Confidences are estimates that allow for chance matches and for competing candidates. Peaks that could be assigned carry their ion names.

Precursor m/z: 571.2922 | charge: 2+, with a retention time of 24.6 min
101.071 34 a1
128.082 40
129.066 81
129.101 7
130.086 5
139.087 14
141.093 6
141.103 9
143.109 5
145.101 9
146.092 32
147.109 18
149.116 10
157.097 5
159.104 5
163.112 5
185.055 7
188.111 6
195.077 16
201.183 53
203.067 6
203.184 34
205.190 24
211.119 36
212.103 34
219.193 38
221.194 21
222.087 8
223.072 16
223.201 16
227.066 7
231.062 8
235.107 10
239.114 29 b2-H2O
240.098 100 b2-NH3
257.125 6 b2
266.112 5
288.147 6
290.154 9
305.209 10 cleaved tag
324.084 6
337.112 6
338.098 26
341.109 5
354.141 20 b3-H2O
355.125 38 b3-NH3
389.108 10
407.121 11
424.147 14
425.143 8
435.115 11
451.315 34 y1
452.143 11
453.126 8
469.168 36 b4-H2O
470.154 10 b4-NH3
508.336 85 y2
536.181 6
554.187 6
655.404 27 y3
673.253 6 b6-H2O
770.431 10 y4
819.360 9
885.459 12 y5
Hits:
- QQDDFGK[iTRAQ8plex], firm
Modified residues: an iTRAQ 8-plex tag on K7 | Molecular formula: C42[13C]7H76N13[15N]O17 | Calculated monoisotopic mass: 1140.5718 Da | Share of listed intensity explained: 38% | Backbone bonds with an ion: 5 of 6 | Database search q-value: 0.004

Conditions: The sample originates from Capra hircus. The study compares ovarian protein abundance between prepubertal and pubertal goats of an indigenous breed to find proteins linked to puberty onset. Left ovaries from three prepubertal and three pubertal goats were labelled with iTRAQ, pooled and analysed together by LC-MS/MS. Recorded for this sample: strain: Anhui white goat; material: ovary; itraq mix: prepubertal and pubertal ovaries. Cleaved with trypsin. The measurements were made on Q Exactive HF.